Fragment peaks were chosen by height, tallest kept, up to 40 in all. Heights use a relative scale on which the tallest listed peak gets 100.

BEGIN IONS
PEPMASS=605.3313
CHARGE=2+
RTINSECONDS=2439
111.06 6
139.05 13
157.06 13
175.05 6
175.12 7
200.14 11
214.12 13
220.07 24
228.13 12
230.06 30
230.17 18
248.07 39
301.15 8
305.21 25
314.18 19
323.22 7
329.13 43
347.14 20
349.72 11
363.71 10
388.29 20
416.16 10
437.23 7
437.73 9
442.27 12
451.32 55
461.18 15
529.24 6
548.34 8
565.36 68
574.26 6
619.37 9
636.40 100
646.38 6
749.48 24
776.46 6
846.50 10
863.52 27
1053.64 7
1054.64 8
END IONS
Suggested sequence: C[Carbamidomethyl]SVNLANK[TMTpro]
Posterior probability: 0.99
Share of listed intensity explained: 73%
Backbone bonds with an ion: 6 of 7
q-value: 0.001
Precursor neutral mass: 1208.648 Da
Residues whose order the peaks leave open: C1-S2
Marked peaks:
ion	m/z
y1	451.32
y2	565.36
y3	636.40
y4	749.48
y5	863.52
b2	248.07
b3	347.14
b4	461.18
b5	574.26
y2-NH3	548.34
y3-NH3	619.37
y5-NH3	846.50
b2-H2O	230.06
b3-H2O	329.13
a2	220.07
int. NL-CO	200.14
int. VN	214.12
int. NL	228.13
int. SVN	301.15
whole tag	305.21

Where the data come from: Taxon: Homo sapiens. Proteins were digested with trypsin. MS2 spectra: HCD, acquired on Orbitrap Exploris 480.